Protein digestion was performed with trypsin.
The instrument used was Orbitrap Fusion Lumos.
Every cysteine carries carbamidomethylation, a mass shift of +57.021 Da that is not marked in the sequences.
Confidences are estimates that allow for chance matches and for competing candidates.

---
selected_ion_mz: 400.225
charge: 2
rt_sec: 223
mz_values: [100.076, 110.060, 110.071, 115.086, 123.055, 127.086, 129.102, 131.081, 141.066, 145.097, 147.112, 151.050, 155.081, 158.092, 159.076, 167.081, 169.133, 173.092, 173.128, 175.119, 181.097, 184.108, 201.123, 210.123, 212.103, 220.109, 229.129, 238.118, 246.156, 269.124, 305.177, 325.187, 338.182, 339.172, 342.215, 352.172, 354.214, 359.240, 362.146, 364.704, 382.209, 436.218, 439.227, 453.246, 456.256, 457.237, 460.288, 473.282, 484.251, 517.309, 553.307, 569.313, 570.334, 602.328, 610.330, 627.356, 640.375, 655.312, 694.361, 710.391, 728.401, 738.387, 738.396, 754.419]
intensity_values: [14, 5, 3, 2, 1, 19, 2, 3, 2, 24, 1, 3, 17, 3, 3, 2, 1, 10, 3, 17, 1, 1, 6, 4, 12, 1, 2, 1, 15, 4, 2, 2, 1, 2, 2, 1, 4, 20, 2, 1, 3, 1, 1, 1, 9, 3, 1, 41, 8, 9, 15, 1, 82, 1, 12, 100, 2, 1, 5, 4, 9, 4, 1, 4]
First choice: ATGPNLAR 0.99
Observed mass: 798.435 Da
Fragment ions: 131.081 -> int TG-CO, 141.066 -> int TG-H2O, 145.097 -> a2+, 155.081 -> b2-H2O+, 158.092 -> y1-NH3+, 159.076 -> int TG, 173.092 -> b2+, 175.119 -> y1+, 212.103 -> b3-H2O+, 229.129 -> y2-NH3+, 246.156 -> y2+, 269.124 -> int GPN, 325.187 -> int PNL, 342.215 -> y3-NH3+, 359.240 -> y3+, 364.704 -> y7++, 382.209 -> int GPNL, 456.256 -> y4-NH3+, 473.282 -> y4+, 553.307 -> y5-NH3+, 570.334 -> y5+, 610.330 -> y6-NH3+, 627.356 -> y6+, 710.391 -> y7-H2O+, 728.401 -> y7+